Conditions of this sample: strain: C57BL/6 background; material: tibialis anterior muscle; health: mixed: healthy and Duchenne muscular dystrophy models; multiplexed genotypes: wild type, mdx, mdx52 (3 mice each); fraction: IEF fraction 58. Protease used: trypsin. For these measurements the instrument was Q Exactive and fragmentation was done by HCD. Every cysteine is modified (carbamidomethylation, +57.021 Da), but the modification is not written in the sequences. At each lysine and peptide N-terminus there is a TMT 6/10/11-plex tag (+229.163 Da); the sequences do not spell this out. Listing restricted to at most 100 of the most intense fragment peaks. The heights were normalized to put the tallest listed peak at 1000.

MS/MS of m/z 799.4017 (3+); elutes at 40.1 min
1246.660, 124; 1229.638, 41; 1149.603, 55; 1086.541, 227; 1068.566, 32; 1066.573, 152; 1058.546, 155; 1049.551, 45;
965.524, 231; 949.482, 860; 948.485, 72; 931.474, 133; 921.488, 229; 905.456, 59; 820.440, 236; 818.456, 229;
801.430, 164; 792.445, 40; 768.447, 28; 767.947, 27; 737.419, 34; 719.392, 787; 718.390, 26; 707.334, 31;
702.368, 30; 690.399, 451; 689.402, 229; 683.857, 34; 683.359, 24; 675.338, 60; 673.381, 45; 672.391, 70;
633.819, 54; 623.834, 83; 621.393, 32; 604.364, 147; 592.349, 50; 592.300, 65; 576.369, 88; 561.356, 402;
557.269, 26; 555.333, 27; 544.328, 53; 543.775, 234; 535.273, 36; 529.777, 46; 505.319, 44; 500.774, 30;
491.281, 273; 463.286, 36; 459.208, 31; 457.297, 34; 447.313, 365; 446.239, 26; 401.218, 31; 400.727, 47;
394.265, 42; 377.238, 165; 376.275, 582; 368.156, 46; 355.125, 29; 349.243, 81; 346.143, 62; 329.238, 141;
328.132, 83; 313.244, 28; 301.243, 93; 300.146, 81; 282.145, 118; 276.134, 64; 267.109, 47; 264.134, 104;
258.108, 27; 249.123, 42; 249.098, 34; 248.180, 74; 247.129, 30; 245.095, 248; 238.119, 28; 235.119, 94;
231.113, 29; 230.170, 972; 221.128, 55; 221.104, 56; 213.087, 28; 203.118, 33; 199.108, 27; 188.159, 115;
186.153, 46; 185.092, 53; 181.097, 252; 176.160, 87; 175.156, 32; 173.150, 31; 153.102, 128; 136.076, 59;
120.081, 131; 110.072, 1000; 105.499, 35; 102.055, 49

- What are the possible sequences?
  FNLDTEHPM(+15.99)TFQENAK
Confidence: very strong

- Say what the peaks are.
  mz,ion
102.055,immonium E
110.072,immonium H
120.081,immonium F
221.128,int TF-CO
230.170,whole tag
231.113,int TF-H2O
235.119,int HP
245.095,int PM(+15.99)
249.098,int EH-H2O
249.123,int TF
258.108,int QE
267.109,int EH
276.134,int FQ
328.132,int PM(+15.99)T-H2O
346.143,int PM(+15.99)T
349.243,a1
368.156,int TEH
376.275,y1
377.238,b1
400.727,y5-H2O 2+
401.218,y5-NH3 2+
447.313,y2
459.208,int LDTE
463.286,a2
491.281,b2
543.775,b7 2+
544.328,y3-NH3
561.356,y3
576.369,a3
592.300,b8 2+
604.364,b3
672.391,y4-H2O
690.399,y4
702.368,b4-NH3
707.334,b10-H2O 2+
719.392,b4
792.445,a5
801.430,y5-NH3
818.456,y5
820.440,b5
921.488,a6
931.474,b6-H2O
949.482,b6
965.524,y6
1049.551,y7-NH3
1058.546,a7
1066.573,y7
1086.541,b7
1149.603,y8-CH4SO
1246.660,y9-CH4SO